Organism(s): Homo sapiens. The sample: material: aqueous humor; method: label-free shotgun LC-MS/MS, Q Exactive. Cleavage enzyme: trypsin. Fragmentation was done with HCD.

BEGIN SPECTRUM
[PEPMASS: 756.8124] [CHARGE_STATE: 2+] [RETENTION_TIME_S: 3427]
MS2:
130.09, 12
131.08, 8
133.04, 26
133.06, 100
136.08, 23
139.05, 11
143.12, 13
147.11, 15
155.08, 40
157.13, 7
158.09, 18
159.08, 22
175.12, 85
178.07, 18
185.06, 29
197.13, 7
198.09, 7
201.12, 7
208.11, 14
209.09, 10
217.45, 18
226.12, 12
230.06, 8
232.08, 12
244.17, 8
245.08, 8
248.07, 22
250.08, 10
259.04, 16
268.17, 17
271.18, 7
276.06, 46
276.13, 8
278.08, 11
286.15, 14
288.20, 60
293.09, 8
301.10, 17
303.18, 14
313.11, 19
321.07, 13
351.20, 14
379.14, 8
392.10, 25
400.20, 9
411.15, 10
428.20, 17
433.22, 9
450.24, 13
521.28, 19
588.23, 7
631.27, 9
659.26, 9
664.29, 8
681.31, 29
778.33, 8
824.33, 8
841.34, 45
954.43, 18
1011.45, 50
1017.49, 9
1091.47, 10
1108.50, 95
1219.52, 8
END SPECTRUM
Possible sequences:
  DC(cam)QPGLC(cam)C(cam)AFQR at M+1 (high)
Modifications: carbamidomethylation on C2, carbamidomethylation on C7 and carbamidomethylation on C8
Calculated mass: 1510.6115 Da
Intensity explained: 55%
Bond coverage: 10 of 11
Organism: Homo sapiens
Explained peaks: 133.04: imm(C(cam)), 155.08: internal-PG, 158.09: y(1)-NH3, 175.12: y(1), 226.12: internal-QP, 232.08: internal-C(cam)A, 248.07: a(2), 268.17: internal-PGL, 276.06: b(2), 276.13: internal-FQ, 286.15: y(2)-NH3, 303.18: y(2), 321.07: internal-C(cam)C(cam), 379.14: internal-C(cam)AF, 392.10: internal-C(cam)C(cam)A, 428.20: internal-PGLC(cam), 433.22: y(3)-NH3, 450.24: y(3), 521.28: y(4), 588.23: internal-PGLC(cam)C(cam), 659.26: internal-PGLC(cam)C(cam)A, 664.29: y(5)-NH3, 681.31: y(5), 841.34: y(6), 954.43: y(7), 1011.45: y(8), 1091.47: y(9)-NH3, 1108.50: y(9)